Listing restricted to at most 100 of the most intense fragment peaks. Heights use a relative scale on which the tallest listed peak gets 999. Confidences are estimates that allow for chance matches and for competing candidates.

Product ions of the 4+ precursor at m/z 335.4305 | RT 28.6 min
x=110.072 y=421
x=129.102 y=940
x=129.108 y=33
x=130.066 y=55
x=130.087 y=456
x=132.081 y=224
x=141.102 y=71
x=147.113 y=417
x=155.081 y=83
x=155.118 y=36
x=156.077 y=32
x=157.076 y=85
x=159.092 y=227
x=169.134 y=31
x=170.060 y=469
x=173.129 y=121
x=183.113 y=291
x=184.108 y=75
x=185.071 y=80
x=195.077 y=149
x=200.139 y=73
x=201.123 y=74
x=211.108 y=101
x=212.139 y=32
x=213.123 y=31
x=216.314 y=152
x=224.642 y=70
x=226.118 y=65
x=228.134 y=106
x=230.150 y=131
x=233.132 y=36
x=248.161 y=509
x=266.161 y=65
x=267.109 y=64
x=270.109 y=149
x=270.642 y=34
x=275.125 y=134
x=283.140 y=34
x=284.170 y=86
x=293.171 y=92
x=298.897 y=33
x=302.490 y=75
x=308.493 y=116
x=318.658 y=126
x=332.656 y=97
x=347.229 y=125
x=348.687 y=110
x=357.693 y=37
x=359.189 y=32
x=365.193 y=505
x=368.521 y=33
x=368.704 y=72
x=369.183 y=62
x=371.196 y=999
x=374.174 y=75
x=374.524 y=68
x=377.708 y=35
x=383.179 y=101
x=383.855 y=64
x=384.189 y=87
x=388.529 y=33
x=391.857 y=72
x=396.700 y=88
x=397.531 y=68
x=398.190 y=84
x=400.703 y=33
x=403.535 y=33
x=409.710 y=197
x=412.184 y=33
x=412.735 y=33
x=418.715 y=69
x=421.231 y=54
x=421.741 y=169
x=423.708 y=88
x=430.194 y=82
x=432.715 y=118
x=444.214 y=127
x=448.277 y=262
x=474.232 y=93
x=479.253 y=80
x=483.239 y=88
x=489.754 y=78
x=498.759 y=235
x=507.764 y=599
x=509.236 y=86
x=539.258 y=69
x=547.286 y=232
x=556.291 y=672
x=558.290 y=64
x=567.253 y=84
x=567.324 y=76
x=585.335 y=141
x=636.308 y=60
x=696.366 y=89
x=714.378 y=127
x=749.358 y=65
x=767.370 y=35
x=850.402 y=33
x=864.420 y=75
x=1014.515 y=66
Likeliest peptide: INPGDKEHTVTK
Conf.: 0.99
Modifications: none | Precursor mass error: -0.8 ppm | Bond coverage: 10 of 11 | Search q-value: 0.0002
Ions assigned:
  110.072 H immonium
  129.102 y(1)-H2O
  130.087 y(1)-NH3
  147.113 y(1)
  155.081 PG internal
  173.129 TV-CO internal
  183.113 TV-H2O internal
  200.139 a(2)
  201.123 TV internal
  211.108 b(2)-NH3
  224.642 y(4)++
  228.134 b(2)
  230.150 y(2)-H2O
  248.161 y(2)
  267.109 EH internal
  270.109 PGD internal
  293.171 y(5)++
  347.229 y(3)
  348.687 y(6)-H2O++
  357.693 y(6)++
  371.196 y(10)+++
  412.735 y(7)-H2O++
  421.741 y(7)++
  430.194 GDKE internal
  448.277 y(4)
  479.253 y(8)++
  498.759 y(9)-H2O++
  507.764 y(9)++
  547.286 y(10)-H2O++
  556.291 y(10)++
  567.324 y(5)-H2O
  585.335 y(5)
  696.366 y(6)-H2O
  714.378 y(6)
  1014.515 y(9)

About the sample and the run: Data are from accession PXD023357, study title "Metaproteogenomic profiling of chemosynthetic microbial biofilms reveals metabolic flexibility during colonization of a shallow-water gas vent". Conditions of this sample: organism: microbial mat metagenome (Epsilon- and Gammaproteobacteria); material: filamentous microbial biofilm; setting: shallow-water marine gas vent, about 3 m depth; extract: total protein, Laemmli buffer and urea, in-gel trypsin digest; method: label-free nanoLC-MS/MS, C18, Q Exactive HF, data-dependent acquisition. The protease here was trypsin.